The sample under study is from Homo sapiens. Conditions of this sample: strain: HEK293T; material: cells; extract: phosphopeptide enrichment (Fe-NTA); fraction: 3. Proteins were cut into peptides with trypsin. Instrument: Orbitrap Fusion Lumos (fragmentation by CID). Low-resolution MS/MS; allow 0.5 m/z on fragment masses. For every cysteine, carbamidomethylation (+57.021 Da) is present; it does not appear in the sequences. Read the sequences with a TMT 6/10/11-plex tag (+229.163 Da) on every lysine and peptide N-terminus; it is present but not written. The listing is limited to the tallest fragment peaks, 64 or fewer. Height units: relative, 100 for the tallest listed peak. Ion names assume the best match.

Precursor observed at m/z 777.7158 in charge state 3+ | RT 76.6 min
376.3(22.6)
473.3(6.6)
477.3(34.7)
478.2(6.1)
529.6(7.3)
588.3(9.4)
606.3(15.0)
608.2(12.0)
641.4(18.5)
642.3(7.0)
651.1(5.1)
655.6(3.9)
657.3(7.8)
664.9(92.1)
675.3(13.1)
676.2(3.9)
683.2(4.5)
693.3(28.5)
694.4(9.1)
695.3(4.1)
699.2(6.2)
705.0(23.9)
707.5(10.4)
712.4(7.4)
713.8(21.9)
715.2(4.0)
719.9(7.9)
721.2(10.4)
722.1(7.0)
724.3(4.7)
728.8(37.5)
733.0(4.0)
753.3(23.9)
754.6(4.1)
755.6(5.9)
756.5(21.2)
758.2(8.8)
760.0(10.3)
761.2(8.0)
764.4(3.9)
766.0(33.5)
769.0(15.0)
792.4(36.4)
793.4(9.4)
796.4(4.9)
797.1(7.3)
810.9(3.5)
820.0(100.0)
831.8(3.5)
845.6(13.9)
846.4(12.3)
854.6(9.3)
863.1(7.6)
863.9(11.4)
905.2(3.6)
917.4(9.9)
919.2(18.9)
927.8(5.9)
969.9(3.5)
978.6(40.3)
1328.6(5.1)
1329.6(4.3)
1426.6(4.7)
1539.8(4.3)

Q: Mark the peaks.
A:
376.3 y1
477.3 y2
478.2 y2 iso1
588.3 y3-H2O or b3
606.3 y3
608.2 b9-H3PO4^2+
657.3 b9^2+
664.9 b10-H3PO4^2+
675.3 y4-H2O
676.2 y4-H2O iso1
693.3 y4
694.4 y4 iso1
705.0 b10-H2O^2+
713.8 b10^2+
721.2 b11-H3PO4^2+
761.2 b11-H2O^2+
764.4 y11^2+
766.0 y12-H3PO4^2+
792.4 y5
793.4 y5 iso1
810.9 b12-H2O^2+
820.0 b12^2+
854.6 b13-H2O^2+
917.4 b6
927.8 b14^2+
978.6 b15^2+
1328.6 b10-H3PO4
1329.6 b10-H3PO4 iso1
1426.6 b10

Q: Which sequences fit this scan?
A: EDNDTINDS[Phospho]LIVSETK
Estimated probability: 0.90
Other possibilities: EDNDT[Phospho]INDSLIVSETK (0.10)
The fragments leave the site open.

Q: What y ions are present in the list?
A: y1, y2, y3, y4, y5 and y11.

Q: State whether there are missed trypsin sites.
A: Missed sites: 0.

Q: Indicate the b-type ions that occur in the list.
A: b6, b9, b10, b12, b14 and b15.

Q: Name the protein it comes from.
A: Telomere-associated protein RIF1 (RIF1, Q5UIP0), residues 1802 to 1817.